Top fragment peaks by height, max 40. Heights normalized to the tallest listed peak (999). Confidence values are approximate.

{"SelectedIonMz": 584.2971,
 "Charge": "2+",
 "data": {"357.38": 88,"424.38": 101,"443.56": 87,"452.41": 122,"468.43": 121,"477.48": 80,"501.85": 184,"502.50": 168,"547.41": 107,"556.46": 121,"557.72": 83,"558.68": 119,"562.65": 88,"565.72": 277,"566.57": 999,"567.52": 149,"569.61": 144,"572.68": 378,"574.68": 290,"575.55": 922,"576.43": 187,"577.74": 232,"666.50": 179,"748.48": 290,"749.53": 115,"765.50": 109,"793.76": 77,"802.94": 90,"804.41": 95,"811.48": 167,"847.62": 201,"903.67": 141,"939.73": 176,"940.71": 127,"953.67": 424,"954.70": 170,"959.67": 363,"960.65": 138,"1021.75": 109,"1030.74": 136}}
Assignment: HAADETWPLK
Reliability: 55%
Lower-ranked matches: nothing close
Peak annotations:
| m/z | ion |
|---|---|
| 357.38 | y3 +PLK |
| 959.67 | y8 |
| 1030.74 | y9 +A |
| 811.48 | b7 |
| 1021.75 | b9 +PL |
| 793.76 | b7-H2O |
| 575.55 | precursor-H2O^2 |
| 960.65 | y8 13C |

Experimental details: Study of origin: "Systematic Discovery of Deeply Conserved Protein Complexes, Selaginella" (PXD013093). Origin (species): Selaginella moellendorffii. Recorded for this sample: run type: fraction series; material: green tissue; extract: native protein extract, size exclusion chromatography; fraction: SEC fraction 23. Enzyme: trypsin. Instrument for these spectra: Orbitrap Fusion Lumos. Fragment tolerance: 0.5 m/z.